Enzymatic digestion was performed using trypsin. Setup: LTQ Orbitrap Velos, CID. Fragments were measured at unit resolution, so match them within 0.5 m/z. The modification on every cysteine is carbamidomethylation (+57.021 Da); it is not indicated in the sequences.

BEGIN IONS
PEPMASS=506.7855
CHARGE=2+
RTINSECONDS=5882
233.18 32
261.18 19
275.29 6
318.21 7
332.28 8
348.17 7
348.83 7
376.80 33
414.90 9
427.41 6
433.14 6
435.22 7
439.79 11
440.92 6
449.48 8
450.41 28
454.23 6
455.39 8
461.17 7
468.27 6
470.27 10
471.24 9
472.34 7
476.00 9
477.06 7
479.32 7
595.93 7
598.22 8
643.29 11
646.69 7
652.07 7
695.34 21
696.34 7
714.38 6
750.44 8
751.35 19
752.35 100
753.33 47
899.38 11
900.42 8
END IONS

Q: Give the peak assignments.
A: [(598.22, "y4"), (695.34, "y5"), (348.17, "y5++"), (752.35, "y6"), (376.80, "y6++"), (899.38, "y7"), (450.41, "y7++"), (261.18, "b2"), (318.21, "b3"), (714.38, "b6"), (233.18, "a2"), (753.33, "y6 isotope"), (900.42, "y7 isotope")]

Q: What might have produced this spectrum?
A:
  IFGPIWNR[Label:13C(6)15N(4)] (confidence 99%)